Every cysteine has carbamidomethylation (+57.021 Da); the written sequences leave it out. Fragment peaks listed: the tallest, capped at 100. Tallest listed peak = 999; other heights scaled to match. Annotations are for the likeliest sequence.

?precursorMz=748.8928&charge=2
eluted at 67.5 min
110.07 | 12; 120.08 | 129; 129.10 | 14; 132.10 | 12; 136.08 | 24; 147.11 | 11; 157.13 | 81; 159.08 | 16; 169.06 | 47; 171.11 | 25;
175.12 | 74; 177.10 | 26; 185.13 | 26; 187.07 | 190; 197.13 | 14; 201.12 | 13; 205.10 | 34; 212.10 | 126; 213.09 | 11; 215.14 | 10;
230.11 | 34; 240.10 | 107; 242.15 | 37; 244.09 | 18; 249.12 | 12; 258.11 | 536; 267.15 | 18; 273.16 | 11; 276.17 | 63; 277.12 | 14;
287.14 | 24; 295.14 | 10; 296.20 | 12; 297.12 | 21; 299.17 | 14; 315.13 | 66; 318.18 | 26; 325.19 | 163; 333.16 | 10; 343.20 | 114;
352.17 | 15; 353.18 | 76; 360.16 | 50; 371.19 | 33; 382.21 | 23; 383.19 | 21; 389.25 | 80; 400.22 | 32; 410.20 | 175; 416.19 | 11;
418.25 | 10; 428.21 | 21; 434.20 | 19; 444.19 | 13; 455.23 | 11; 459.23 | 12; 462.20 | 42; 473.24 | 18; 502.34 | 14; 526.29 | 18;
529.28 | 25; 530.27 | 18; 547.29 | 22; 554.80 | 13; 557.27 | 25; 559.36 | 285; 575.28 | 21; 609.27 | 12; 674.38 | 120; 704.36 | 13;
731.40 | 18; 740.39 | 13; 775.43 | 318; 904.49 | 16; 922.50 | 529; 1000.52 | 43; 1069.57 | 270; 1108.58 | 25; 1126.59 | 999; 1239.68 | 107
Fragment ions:
y1: 175.12
y2: 276.17
y3: 389.25
y4: 502.34
y5: 559.36
y6: 674.38
y7: 775.43
y8: 922.50
y9: 1069.57
y10: 1126.59
y11: 1239.68
b2: 187.07
b3: 258.11
b4: 371.19
b5: 428.21
b6: 575.28
y8-H2O: 904.49
y9-H2O^2+: 526.29
y10-H2O: 1108.58
y10-H2O^2+: 554.80
b2-H2O: 169.06
b3-H2O: 240.10
b4-H2O: 353.18
b5-H2O: 410.20
b6-H2O: 557.27
a2: 159.08
a3: 230.11
a4: 343.20
a5: 400.22
a6: 547.29
internal-AI-CO: 157.13
internal-IG: 171.11
internal-GF-CO: 177.10
internal-AI: 185.13
internal-LT-H2O: 197.13
internal-GF: 205.10
internal-LT: 215.14
internal-GAI: 242.15
internal-FT: 249.12
internal-FF-CO: 267.15
internal-FF: 295.14
internal-GAIG: 299.17
internal-IGF: 318.18
internal-GFF: 352.17
imm. F: 120.08
Assignment: EGAIGFFTDGILTR (near certain)
Modifications: none
Theoretical neutral mass: 1495.7671 Da
Intensity explained: 84%
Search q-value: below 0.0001
Protein match: Inosine/xanthosine triphosphatase (plu0558, Q7N901)
Organism: Photorhabdus laumondii
Measured neutral mass: 1495.771 Da

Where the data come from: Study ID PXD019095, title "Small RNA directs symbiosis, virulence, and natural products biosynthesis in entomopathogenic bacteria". Source species: Photorhabdus laumondii. The digest was prepared with trypsin. The instrument was Q Exactive.